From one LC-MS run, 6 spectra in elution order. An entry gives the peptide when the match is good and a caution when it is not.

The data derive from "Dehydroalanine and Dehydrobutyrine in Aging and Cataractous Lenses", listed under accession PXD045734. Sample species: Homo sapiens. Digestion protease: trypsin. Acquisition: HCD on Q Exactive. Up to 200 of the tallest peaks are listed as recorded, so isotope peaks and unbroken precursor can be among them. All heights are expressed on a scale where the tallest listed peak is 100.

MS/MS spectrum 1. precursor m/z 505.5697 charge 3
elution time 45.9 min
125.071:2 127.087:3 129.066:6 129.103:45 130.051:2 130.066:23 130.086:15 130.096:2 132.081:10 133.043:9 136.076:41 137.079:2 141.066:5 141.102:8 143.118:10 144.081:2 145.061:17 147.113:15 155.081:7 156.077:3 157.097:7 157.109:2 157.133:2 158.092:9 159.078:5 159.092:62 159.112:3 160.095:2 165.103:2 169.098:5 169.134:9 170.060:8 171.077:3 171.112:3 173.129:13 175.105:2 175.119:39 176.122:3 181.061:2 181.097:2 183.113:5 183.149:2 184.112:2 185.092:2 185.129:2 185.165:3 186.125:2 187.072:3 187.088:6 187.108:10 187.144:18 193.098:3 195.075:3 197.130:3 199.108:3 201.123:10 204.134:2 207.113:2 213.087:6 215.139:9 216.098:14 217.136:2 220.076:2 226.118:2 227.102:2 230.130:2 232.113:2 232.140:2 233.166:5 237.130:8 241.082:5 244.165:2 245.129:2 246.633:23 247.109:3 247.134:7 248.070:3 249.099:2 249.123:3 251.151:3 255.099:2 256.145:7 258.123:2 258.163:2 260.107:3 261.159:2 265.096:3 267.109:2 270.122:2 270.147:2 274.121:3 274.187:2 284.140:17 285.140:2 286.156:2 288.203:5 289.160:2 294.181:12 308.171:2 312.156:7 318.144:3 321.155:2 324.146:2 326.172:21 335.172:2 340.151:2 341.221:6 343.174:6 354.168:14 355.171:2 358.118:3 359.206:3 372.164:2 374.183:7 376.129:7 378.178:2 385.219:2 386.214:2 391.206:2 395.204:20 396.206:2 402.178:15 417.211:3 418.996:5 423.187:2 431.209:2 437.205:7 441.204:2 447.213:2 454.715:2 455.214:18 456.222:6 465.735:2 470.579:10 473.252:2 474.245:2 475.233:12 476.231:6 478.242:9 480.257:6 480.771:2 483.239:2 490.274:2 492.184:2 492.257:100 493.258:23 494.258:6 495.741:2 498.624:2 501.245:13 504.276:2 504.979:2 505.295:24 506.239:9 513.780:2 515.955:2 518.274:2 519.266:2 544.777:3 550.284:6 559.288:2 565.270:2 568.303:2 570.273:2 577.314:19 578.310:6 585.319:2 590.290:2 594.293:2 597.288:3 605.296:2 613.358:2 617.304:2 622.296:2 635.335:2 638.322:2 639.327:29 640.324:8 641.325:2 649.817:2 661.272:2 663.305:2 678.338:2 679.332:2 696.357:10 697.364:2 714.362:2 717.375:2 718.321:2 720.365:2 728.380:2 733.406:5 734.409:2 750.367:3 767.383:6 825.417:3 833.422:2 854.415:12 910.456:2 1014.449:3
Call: SGAWVC[Carbamidomethyl]SQFPGYR
Match probability: 0.99
Ion assignments: 127.087 [int. PG-CO] | 129.066 [int. GA] | 133.043 [Imm-C(cam)] | 136.076 [Imm-Y] | 137.079 [Imm-Y isotope] | 145.061 [b2+] | 155.081 [int. PG] | 157.109 [y1-H2O+] | 158.092 [y1-NH3+] | 159.092 [Imm-W] | 160.095 [Imm-W isotope] | 175.119 [y1+] | 176.122 [y1+ isotope] | 216.098 [b3+] | 217.136 [int. FP-CO] | 220.076 [int. C[Carbamidomethyl]S-CO] | 230.130 [int. AW-CO] | 232.113 [int. VC[Carbamidomethyl]-CO] | 245.129 [int. FP] | 246.633 [y4++] | 247.134 [y4++ isotope] | 248.070 [int. C[Carbamidomethyl]S] | 258.123 [int. AW] | 258.163 [int. WV-CO] | 260.107 [int. VC[Carbamidomethyl]] | 286.156 [int. WV] | 318.144 [int. PGY] | 321.155 [y2-NH3+] | 358.118 [int. C[Carbamidomethyl]SQ-H2O] | 374.183 [a4+] | 376.129 [int. C[Carbamidomethyl]SQ] | 378.178 [y3-NH3+] | 395.204 [y3+] | 396.206 [y3+ isotope] | 402.178 [b4+] | 473.252 [a5+] | 474.245 [y4-H2O+] | 475.233 [y4-NH3+] | 483.239 [b5-H2O+] | 492.257 [y4+] | 493.258 [y4+ isotope] | 494.258 [y4+ 2nd isotope] | 501.245 [b5+] | 622.296 [y5-NH3+] | 639.327 [y5+] | 661.272 [b6+] | 767.383 [y6+] | 854.415 [y7+] | 1014.449 [y8+]

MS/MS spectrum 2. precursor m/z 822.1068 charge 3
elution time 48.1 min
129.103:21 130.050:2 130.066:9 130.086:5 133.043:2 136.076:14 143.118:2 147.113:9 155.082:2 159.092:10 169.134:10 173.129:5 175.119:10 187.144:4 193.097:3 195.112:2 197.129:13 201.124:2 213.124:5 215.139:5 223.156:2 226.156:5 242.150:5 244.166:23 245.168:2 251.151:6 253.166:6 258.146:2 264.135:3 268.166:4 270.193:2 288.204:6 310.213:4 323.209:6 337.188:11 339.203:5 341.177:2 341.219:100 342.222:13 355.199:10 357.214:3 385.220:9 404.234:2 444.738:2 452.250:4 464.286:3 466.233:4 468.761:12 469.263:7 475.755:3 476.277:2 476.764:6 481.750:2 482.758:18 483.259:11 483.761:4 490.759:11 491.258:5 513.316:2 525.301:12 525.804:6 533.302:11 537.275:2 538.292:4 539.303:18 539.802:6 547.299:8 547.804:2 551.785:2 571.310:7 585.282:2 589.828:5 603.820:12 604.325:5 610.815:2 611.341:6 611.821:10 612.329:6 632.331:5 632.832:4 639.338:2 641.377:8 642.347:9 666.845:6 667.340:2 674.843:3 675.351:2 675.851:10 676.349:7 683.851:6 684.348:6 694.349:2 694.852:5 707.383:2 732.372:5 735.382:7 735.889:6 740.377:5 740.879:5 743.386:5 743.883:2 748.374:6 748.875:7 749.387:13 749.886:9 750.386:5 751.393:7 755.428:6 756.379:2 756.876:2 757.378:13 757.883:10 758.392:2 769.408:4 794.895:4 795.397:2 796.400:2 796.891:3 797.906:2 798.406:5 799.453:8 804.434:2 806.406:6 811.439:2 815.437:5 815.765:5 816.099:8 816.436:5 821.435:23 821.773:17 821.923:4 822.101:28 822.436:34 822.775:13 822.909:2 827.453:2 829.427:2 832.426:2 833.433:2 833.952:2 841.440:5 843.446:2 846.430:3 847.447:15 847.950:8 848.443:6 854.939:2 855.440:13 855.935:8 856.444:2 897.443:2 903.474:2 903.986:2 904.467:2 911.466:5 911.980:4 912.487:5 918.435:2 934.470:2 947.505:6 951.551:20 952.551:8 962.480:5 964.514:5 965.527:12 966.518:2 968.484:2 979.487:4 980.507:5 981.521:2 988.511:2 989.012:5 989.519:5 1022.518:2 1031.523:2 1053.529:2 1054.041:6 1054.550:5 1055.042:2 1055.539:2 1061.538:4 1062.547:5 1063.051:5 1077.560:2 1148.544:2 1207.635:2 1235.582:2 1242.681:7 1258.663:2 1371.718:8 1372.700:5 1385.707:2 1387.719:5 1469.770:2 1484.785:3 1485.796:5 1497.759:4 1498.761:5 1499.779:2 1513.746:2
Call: LRDKQWH[Oxidation]LEGSFPVLATEPPK
Match probability: 0.35
Also possible: LRDKQW[Oxidation]HLEGSFPVLATEPPK (0.35); LRDKQWHLEGSFP[Oxidation]VLATEPPK (0.05)
Ion assignments (first sequence): 129.103 [y1-H2O+] | 130.086 [y1-NH3+] | 147.113 [y1+] | 159.092 [Imm-W] | 169.134 [int. PV-CO] | 195.112 [int. PP] | 197.129 [int. PV] | 226.156 [y2-H2O+] | 244.166 [y2+] | 245.168 [y2+ isotope] | 253.166 [b2-NH3+] | 270.193 [b2+] | 310.213 [int. PVL] | 323.209 [y3-H2O+] | 341.219 [y3+] | 342.222 [y3+ isotope] | 385.220 [b3+] | 452.250 [y4-H2O+] | 476.277 [y9++] | 481.750 [b7-H2O++] | 490.759 [b7++] | 491.258 [b7++ isotope] | 513.316 [b4+] | 538.292 [b8-H2O++] | 547.299 [b8++] | 547.804 [b8++ isotope] | 571.310 [y5+] | 611.341 [int. PVLATE] | 611.821 [b9++] | 641.377 [b5+] | 642.347 [y6+] | 674.843 [b11-H2O++] | 675.351 [b11-H2O++ isotope] | 683.851 [b11++] | 684.348 [b11++ isotope] | 732.372 [y19+++] | 748.374 [b12-H2O++] | 748.875 [b12-NH3++] | 755.428 [y7+] | 757.378 [b12++] | 757.883 [b12++ isotope] | 799.453 [a6+] | 816.099 [precursor-H2O+++] | 816.436 [precursor-H2O+++ isotope] | 822.101 [precursor+++] | 822.436 [precursor+++ isotope] | 822.775 [precursor+++ 2nd isotope] | 827.453 [b6+] | 846.430 [b14-H2O++] | 855.440 [b14++] | 855.935 [b14++ isotope] | 856.444 [b14++ 2nd isotope] | 903.474 [b15-NH3++] | 911.980 [b15++] | 912.487 [b15++ isotope] | 947.505 [b16++] | 951.551 [y9+] | 952.551 [y9+ isotope] | 980.507 [b7+] | 1054.041 [b18-NH3++] | 1054.550 [b18-NH3++ isotope] | 1062.547 [b18++] | 1063.051 [b18++ isotope] | 1242.681 [y12+] | 1371.718 [y13+] | 1513.746 [b12+]

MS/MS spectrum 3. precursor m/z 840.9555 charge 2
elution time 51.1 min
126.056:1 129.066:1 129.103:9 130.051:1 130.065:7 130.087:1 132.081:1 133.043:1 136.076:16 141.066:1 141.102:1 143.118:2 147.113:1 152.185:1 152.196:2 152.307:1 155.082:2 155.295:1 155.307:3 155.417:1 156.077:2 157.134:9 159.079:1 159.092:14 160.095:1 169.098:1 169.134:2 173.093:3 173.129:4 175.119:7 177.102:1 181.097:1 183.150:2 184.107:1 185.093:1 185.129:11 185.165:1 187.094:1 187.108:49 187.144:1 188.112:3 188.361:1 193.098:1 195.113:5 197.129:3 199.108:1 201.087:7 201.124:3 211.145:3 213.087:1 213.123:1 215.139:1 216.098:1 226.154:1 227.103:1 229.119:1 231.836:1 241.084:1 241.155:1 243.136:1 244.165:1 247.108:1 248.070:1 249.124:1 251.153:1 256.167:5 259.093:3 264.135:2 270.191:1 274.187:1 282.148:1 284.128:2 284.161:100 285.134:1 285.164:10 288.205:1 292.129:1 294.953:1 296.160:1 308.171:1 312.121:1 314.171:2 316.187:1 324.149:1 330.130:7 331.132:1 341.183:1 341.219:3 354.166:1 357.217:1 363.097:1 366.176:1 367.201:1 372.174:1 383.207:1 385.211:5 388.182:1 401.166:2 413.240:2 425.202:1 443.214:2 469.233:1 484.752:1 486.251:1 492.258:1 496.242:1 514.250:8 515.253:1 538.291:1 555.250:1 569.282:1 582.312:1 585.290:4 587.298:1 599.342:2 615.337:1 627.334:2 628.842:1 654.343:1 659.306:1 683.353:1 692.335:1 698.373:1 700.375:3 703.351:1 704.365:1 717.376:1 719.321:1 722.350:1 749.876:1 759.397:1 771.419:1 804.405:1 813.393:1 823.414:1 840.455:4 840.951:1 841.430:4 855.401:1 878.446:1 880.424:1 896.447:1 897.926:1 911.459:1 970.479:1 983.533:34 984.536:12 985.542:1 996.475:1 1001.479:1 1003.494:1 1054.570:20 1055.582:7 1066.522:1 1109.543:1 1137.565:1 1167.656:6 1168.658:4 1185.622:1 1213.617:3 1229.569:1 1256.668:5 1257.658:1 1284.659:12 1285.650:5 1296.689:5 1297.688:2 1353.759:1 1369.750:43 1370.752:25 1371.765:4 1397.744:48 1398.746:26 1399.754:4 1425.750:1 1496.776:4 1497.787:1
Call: AIAEELAPERGFLPPA
Match probability: 0.99
Ion assignments: 157.134 [a2+] | 169.098 [y2-H2O+] | 173.093 [int. AE-CO] | 183.150 [int. LP-CO] | 185.129 [b2+] | 187.108 [y2+] | 188.112 [y2+ isotope] | 195.113 [int. PP] | 199.108 [int. PE-CO] | 201.087 [int. AE] | 211.145 [int. LP] | 215.139 [int. EL-CO] | 227.103 [int. PE] | 241.084 [int. EE-H2O] | 243.136 [int. EL] | 256.167 [b3+] | 259.093 [int. EE] | 284.161 [y3+] | 285.164 [y3+ isotope] | 296.160 [int. IAE-H2O] | 312.121 [int. AEE-H2O] | 314.171 [int. IAE] | 330.130 [int. AEE] | 331.132 [int. AEE isotope] | 354.166 [int. EEL-H2O] | 357.217 [a4+] | 367.201 [b4-H2O+] | 372.174 [int. EEL] | 383.207 [int. PER] | 385.211 [b4+] | 443.214 [int. IAEE] | 496.242 [b5-H2O+] | 514.250 [b5+] | 515.253 [b5+ isotope] | 587.298 [int. PERGF] | 599.342 [a6+] | 627.334 [b6+] | 698.373 [b7+] | 700.375 [int. PERGFL] | 704.365 [y13-H2O++] | 840.951 [precursor++] | 983.533 [y9+] | 984.536 [y9+ isotope] | 985.542 [y9+ 2nd isotope] | 1054.570 [y10+] | 1055.582 [y10+ isotope] | 1167.656 [y11+] | 1168.658 [y11+ isotope] | 1256.668 [a12+] | 1284.659 [b12+] | 1296.689 [y12+] | 1297.688 [y12+ isotope] | 1369.750 [a13+] | 1370.752 [a13+ isotope] | 1371.765 [a13+ 2nd isotope] | 1397.744 [b13+] | 1398.746 [b13+ isotope] | 1399.754 [b13+ 2nd isotope] | 1425.750 [y13+] | 1496.776 [y14+] | 1497.787 [y14+ isotope]

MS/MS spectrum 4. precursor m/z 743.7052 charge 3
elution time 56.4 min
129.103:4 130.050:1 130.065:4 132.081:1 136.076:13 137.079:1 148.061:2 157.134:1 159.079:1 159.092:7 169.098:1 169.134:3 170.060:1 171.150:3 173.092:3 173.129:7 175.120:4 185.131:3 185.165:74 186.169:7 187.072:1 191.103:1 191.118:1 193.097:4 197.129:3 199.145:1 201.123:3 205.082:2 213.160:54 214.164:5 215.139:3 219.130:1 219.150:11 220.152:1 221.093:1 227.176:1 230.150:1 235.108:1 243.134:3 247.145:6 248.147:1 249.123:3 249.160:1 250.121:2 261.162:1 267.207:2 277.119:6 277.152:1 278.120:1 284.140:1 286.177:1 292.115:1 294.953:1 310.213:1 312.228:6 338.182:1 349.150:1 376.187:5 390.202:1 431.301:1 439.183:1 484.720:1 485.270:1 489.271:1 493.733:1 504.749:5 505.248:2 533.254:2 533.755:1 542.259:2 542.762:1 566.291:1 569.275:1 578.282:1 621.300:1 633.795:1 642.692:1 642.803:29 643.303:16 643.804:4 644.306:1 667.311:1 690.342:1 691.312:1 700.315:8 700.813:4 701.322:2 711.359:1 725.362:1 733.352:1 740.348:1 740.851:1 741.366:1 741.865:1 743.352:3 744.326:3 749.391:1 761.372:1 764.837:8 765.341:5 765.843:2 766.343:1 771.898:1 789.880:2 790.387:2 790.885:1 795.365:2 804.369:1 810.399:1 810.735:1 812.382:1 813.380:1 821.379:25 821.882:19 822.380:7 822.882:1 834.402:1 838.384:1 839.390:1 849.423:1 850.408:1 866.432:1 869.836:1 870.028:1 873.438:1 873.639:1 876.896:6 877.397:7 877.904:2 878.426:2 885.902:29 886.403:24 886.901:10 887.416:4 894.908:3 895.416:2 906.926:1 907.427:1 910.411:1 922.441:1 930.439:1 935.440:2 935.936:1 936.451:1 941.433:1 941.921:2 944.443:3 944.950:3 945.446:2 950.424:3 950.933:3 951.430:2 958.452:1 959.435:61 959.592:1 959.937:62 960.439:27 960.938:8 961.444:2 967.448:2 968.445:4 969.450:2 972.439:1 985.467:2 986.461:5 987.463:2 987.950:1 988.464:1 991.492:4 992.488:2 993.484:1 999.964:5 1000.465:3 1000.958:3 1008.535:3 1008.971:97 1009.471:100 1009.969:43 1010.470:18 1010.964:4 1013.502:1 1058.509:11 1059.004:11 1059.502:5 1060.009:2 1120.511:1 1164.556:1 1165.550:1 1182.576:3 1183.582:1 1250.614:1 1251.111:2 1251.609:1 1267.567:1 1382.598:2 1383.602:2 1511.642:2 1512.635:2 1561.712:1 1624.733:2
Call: LVVEC[Carbamidomethyl]VMN[Deamidated]NVTC[Carbamidomethyl]TRIYEK
Match probability: 0.15
Also possible: LVVEC[Carbamidomethyl]VMNN[Deamidated]VTC[Carbamidomethyl]TRIYEK (0.15)
Ion assignments (first sequence): 129.103 [y1-H2O+] | 130.065 [y2-NH3++] | 136.076 [Imm-Y] | 137.079 [Imm-Y isotope] | 171.150 [int. VV-CO] | 173.129 [int. VT-CO] | 185.165 [a2+] | 186.169 [a2+ isotope] | 199.145 [int. VV] | 201.123 [int. VT] | 213.160 [b2+] | 214.164 [b2+ isotope] | 312.228 [b3+] | 691.312 [y11-NH3++] | 839.390 [b14++] | 885.902 [y14-H2O++] | 886.403 [y14-H2O++ isotope] | 886.901 [y14-H2O++ 2nd isotope] | 894.908 [y14++] | 895.416 [y14++ isotope] | 950.424 [y15-H2O++] | 950.933 [y15-H2O++ isotope] | 951.430 [y15-H2O++ 2nd isotope] | 959.435 [y15++] | 959.937 [y15++ isotope] | 960.439 [y15++ 2nd isotope] | 960.938 [y15++ 3rd isotope] | 968.445 [b16-H2O++] | 999.964 [y16-H2O++] | 1000.465 [y16-H2O++ isotope] | 1000.958 [y16-H2O++ 2nd isotope] | 1008.971 [y16++] | 1009.471 [y16++ isotope] | 1009.969 [y16++ 2nd isotope] | 1010.470 [y16++ 3rd isotope] | 1058.509 [y17++] | 1059.004 [y17++ isotope] | 1059.502 [y17++ 2nd isotope] | 1060.009 [y17++ 3rd isotope]

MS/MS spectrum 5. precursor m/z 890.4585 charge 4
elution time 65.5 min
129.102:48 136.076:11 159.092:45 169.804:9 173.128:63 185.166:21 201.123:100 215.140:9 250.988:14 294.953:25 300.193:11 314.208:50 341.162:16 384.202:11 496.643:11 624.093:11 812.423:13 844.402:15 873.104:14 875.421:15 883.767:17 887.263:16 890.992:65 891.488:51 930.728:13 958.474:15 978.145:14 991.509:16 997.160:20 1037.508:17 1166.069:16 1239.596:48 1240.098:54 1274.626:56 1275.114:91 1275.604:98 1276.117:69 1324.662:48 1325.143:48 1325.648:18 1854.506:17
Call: SIIVSAGPWVAFEQSN[Deamidated]FRGEMFILEKGEYPR
Match probability: 0.45
Ion assignments: 136.076 [Imm-Y] | 159.092 [Imm-W] | 173.128 [a2+] | 201.123 [b2+] | 300.193 [int. IVS] | 314.208 [b3+] | 341.162 [int. GPW] | 991.509 [y8+] | 1037.508 [y17++] | 1166.069 [y19++] | 1239.596 [y20++] | 1240.098 [y20++ isotope] | 1324.662 [y22++]

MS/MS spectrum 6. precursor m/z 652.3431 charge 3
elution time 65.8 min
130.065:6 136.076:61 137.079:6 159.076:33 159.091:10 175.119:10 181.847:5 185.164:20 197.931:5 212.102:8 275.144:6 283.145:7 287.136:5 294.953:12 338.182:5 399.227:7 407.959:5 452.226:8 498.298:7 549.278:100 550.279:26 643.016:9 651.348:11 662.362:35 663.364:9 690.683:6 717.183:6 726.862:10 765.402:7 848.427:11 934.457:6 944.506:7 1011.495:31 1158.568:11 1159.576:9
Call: VLEGVWIFYE[Carbamidomethyl]LPNYR
Match probability: 0.90
Ion assignments: 136.076 [Imm-Y] | 137.079 [Imm-Y isotope] | 159.091 [Imm-W] | 175.119 [y1+] | 185.164 [a2+] | 212.102 [int. PN] | 275.144 [y4++] | 338.182 [y2+] | 399.227 [b4+] | 452.226 [y3+] | 498.298 [b5+] | 549.278 [y4+] | 550.279 [y4+ isotope] | 662.362 [y5+] | 663.364 [y5+ isotope] | 848.427 [y6+] | 1011.495 [y7+] | 1158.568 [y8+] | 1159.576 [y8+ isotope]